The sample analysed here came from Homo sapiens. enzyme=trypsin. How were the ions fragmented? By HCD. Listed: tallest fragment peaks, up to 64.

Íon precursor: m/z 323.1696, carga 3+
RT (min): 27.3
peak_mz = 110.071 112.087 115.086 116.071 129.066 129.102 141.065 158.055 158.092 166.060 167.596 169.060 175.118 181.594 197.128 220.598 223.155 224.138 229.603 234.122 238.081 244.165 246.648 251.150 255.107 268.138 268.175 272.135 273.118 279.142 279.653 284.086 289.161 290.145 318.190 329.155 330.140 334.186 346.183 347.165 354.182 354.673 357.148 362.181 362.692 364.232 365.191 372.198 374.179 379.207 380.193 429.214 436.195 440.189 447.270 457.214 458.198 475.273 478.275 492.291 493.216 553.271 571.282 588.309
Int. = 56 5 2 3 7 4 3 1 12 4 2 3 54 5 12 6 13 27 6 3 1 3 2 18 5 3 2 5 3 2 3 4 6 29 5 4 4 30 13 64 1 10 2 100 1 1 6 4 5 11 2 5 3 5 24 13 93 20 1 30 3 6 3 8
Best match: ELHIQGN(deam)R, probability 0.98
Modified residues: deamidation on N7; Error: -1.4 ppm; Matched intensity: 69%; Precursor neutral mass: 966.487 Da
Peak labels:
imm(H)	110.071
imm(R-NH3)	112.087
y(1)-NH3	158.092
y(1)	175.118
b(3)-H2O²⁺	181.594
LH-CO internal	223.155
y(4)-NH3²⁺	229.603
LH internal	251.150
y(2)-H2O	272.135
y(2)-NH3	273.118
y(2)	290.145
y(3)-H2O	329.155
y(3)-NH3	330.140
y(3)	347.165
y(6)-NH3²⁺	354.673
b(3)-H2O	362.181
LHI internal	364.232
HIQ internal	379.207
b(3)	380.193
y(4)-H2O	457.214
y(4)-NH3	458.198
LHIQ internal	492.291
y(5)-NH3	571.282
y(5)	588.309